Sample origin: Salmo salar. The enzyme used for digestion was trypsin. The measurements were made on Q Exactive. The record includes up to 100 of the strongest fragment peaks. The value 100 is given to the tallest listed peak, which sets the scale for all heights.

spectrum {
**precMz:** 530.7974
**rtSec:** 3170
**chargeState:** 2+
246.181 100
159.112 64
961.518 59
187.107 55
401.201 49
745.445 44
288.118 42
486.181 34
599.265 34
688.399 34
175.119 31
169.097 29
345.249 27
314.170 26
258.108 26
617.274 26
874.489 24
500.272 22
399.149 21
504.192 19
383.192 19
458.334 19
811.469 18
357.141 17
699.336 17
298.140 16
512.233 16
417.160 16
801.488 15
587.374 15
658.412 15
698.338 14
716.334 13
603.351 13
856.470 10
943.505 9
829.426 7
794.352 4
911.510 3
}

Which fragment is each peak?
246.181	y2
345.249	y3
458.334	y4
587.374	y5
658.412	y6
745.445	y7
874.489	y8
961.518	y9
187.107	b2
943.505	b9
856.470	y8-H2O
169.097	b2-H2O
298.140	b3-H2O
698.338	b7-H2O
159.112	a2
288.118	internal ESA
314.170	internal AEL
401.201	internal SAEL
417.160	internal ESAE

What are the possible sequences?
VSESAELVKV (firm, 99%)

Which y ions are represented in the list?
y2, y3, y4, y5, y6, y7, y8 and y9.

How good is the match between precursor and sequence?
The computed m/z is 530.7979; the error is therefore -0.9 ppm.

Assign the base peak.
The identity of the m/z 246.181 peak is y2: the last 2 residues (KV), charge 1+.

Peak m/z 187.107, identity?
m/z 187.107: b2, the first 2 residues (VS), charge 1+.